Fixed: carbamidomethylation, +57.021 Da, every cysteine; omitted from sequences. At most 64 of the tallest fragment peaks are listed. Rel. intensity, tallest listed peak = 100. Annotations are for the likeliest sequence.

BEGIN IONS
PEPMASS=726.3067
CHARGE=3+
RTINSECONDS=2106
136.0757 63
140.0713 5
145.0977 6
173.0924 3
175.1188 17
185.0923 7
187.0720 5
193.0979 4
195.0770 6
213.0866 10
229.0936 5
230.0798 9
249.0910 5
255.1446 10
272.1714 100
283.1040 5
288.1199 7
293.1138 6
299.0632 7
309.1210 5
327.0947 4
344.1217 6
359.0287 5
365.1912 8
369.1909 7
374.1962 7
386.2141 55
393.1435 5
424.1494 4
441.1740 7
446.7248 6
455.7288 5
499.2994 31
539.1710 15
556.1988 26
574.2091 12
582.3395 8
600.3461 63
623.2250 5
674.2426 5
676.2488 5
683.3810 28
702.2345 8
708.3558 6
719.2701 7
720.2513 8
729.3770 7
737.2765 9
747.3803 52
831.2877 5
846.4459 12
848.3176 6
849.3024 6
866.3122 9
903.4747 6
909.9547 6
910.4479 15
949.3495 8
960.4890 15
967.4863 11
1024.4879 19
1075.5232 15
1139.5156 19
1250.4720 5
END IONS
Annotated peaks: [(136.0757, "imm(Y)"), (145.0977, "TA-CO internal"), (173.0924, "TA internal"), (175.1188, "y1"), (187.0720, "AD internal"), (213.0866, "b2-H2O"), (229.0936, "NN internal"), (249.0910, "M(+15.99)T internal"), (255.1446, "y2-NH3"), (272.1714, "y2"), (288.1199, "TAD internal"), (293.1138, "YE internal"), (344.1217, "NND internal"), (365.1912, "y6-H2O++"), (369.1909, "y3-NH3"), (374.1962, "y6++"), (386.2141, "y3"), (393.1435, "NDY internal"), (441.1740, "b4-H2O"), (446.7248, "y7-H2O++"), (455.7288, "y7++"), (499.2994, "y4"), (556.1988, "b5-H2O"), (574.2091, "b5"), (582.3395, "y5-H2O"), (600.3461, "y5"), (683.3810, "y6-CH4SO"), (719.2701, "b6-H2O"), (720.2513, "b6-NH3"), (729.3770, "y6-H2O"), (737.2765, "b6"), (747.3803, "y6"), (846.4459, "y7-CH4SO"), (866.3122, "b7"), (910.4479, "y7"), (949.3495, "b8-H2O"), (960.4890, "y9-CH4SO"), (1024.4879, "y9"), (1075.5232, "y10-CH4SO"), (1139.5156, "y10")]
Ranked matches:
- ETNNDYETADGGYM(+15.99)TLNPR (0.99)
Chemical formula: C89H133N25O37S; Explained intensity: 82%; Residues whose order the peaks leave open: E1-D5, T8-A9

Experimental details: The material is from Homo sapiens. Acquired with HCD fragmentation.